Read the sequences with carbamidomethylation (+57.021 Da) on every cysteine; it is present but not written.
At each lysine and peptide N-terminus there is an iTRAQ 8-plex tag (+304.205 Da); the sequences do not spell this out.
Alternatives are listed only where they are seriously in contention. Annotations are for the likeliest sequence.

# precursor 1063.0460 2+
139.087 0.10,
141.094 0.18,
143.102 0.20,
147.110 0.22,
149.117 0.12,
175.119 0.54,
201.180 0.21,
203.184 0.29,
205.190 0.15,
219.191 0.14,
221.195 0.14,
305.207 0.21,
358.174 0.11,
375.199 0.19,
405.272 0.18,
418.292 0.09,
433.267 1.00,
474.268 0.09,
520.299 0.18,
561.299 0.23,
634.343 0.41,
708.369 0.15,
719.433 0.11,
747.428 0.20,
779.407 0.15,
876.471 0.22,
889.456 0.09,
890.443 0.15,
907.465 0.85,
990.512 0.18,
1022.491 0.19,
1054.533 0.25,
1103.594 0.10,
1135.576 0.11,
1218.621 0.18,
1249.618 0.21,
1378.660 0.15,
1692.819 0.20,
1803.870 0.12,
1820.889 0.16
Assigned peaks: y1 (175.119) | y3 (375.199) | y4 (474.268) | y5 (561.299) | y6 (708.369) | y7 (779.407) | y8 (907.465) | y9 (1022.491) | y10 (1135.576) | y11 (1249.618) | y12 (1378.660) | y15 (1692.819) | b1 (433.267) | b2 (520.299) | b3 (634.343) | b4 (747.428) | b5 (876.471) | b6 (990.512) | b7 (1103.594) | b8 (1218.621) | y3-17 (358.174) | y8-18 (889.456) | y8-17 (890.443) | a1 (405.272) | a4 (719.433) | parent-17(2+) (1054.533)
Top candidate: QSNLENLDQAFSVAER, 99%
Mods: only the fixed ones | Theoretical neutral mass: 2124.0754 Da | Share of listed intensity explained: 73% | Bonds covered: 14 of 15 | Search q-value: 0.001

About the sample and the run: Organism of origin: Sus scrofa domesticus. The sample: run type: fraction series; strain: Duroc x Landrace x Large White crossbred; material: longissimus dorsi skeletal muscle; multiplexed diets: control (1.31% lysine), lysine deficiency (0.83% lysine), lysine rescue, pooled reference; fraction: 12. The digesting enzyme was trypsin. Instrument: Orbitrap Fusion; fragmentation: HCD.